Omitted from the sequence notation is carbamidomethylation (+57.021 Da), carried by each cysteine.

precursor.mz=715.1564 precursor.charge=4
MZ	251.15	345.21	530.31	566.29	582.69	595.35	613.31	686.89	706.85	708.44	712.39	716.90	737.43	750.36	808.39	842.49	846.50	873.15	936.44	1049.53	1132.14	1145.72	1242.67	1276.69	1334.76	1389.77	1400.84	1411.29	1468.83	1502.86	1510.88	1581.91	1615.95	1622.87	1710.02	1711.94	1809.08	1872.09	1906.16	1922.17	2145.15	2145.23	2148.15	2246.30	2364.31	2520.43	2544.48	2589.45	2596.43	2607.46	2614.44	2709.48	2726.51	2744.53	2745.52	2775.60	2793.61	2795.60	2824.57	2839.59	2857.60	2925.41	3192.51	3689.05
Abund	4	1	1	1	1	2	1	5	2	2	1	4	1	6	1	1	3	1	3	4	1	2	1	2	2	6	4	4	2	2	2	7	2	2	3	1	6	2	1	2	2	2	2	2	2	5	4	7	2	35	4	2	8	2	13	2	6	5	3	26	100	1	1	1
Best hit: LHSFQHWLVKLIIKQM(+15.99)MLIHTPK
Estimated confidence: 55%
Alternative assignments: LHSFQHWLVKLIIKQMM(+15.99)LIHTPK (40%)
Positional isomers that this scan does not fully resolve.
Neutral mass: 2856.596 Da
Peak assignments for the first candidate: [(2857.60, "parent+"), (2607.46, "y21+"), (2726.51, "y22-H2O+"), (2589.45, "y21-H2O+"), (1581.91, "y13+"), (1389.77, "b11+"), (1809.08, "y15+"), (750.36, "b6+"), (686.89, "b11-NH3++"), (2520.43, "y20+"), (2614.44, "b21+"), (1049.53, "b8+"), (251.15, "b2+"), (846.50, "y14-H2O++"), (936.44, "b7+"), (1710.02, "y14+"), (1922.17, "y16+"), (1276.69, "b10+"), (1502.86, "b12+"), (1468.83, "y12+"), (1872.09, "b15+"), (1615.95, "b13+"), (708.44, "y6+"), (2596.43, "b21-H2O+"), (2744.53, "y22+"), (595.35, "y5+"), (613.31, "b5+"), (566.29, "b9-NH3++"), (345.21, "y3+"), (1132.14, "b18++"), (1242.67, "y10+")]

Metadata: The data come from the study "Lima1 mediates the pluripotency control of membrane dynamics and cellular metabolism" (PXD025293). The material is from Mus musculus. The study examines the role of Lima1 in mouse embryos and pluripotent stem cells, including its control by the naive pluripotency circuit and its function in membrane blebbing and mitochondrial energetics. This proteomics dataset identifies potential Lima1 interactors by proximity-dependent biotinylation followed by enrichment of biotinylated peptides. Sample details: treatment: proximity-dependent biotinylation of Lima1 interactors; extract: anti-biotin antibody enrichment of biotinylated peptides. Proteolytic enzyme: trypsin. Spectrometer: timsTOF Pro. Processing: isotope clusters collapsed and converted to charge 1; other peaks left as measured.